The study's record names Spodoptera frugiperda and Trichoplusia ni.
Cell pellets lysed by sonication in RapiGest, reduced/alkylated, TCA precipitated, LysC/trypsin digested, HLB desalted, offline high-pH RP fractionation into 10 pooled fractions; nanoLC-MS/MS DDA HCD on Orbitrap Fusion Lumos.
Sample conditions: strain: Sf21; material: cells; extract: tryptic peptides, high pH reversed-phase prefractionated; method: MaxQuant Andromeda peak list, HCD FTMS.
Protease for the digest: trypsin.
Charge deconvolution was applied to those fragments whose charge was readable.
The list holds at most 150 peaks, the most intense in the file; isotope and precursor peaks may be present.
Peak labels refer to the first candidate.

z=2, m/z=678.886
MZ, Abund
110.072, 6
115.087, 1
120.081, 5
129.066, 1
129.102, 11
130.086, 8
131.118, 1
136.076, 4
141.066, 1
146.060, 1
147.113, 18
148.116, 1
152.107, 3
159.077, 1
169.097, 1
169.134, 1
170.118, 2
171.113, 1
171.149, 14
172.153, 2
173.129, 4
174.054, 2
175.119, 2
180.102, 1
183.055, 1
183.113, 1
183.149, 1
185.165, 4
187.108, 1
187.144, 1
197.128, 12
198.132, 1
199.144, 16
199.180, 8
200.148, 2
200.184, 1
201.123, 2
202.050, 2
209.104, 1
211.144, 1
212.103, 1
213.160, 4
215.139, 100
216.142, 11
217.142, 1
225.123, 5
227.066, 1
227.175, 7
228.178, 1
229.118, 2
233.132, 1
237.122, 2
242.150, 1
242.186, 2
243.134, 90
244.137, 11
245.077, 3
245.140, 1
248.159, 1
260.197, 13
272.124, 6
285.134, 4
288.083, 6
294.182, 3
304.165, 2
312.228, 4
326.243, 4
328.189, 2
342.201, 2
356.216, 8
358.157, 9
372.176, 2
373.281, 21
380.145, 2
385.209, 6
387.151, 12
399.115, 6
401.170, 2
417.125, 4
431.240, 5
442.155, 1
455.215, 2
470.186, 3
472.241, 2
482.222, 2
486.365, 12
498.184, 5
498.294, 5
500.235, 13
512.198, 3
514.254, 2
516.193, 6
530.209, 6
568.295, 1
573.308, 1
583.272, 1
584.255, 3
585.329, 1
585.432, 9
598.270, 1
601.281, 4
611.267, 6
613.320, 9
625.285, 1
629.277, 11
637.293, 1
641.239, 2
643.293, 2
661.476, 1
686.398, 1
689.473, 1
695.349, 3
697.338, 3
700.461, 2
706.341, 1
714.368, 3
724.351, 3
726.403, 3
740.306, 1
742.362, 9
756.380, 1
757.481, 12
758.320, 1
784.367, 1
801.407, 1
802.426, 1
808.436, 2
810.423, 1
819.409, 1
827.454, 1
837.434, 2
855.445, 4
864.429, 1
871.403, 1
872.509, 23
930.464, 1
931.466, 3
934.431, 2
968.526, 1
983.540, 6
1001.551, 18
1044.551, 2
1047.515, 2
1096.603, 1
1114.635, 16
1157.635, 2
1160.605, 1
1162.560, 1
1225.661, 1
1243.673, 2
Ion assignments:
- 147.113: y1 +K
- 260.197: y2 +L
- 373.281: y3 +L
- 486.365: y4 +I
- 585.432: y5 +V
- 700.461: y6 +D
- 757.481: y7 +G
- 872.509: y8 +D
- 1001.551: y9 +E
- 1114.635: y10 +L
- 1243.673: y11 +E
- 243.134: b2 +LE
- 356.216: b3 +L
- 871.403: b8
- 129.102: y1-18
- 130.086: y1-17
- 242.186: y2-18
- 983.540: y9-18
- 1225.661: y11-18
- 225.123: b2-18
- 215.139: a2
- 185.165: int VI-28
- 199.180: int IL-28
- 213.160: int VI
- 227.066: int ED-18
- 227.175: int IL
- 245.077: int ED
- 272.124: int GDV
- 288.083: int DGD
- 326.243: int VIL
- 328.189: int DVI
- 372.176: int ELE
- 385.209: int GDVI
- 387.151: int DGDV
- 417.125: int EDGD
- 148.116: y1 iso1
- 200.184: int IL-28 iso1
- 216.142: a2 iso1
- 228.178: int IL iso1
- 244.137: b2 iso1
- 245.140: b2 iso2
Proposed peptides:
1) LELEDGDVILLK [0.99]
Modifications: none
Chemical formula: C61H105N13O21
Calculated monoisotopic mass: 1355.7548 Da
Intensity explained: 61%
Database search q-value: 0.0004
Neutral mass: 1355.757 Da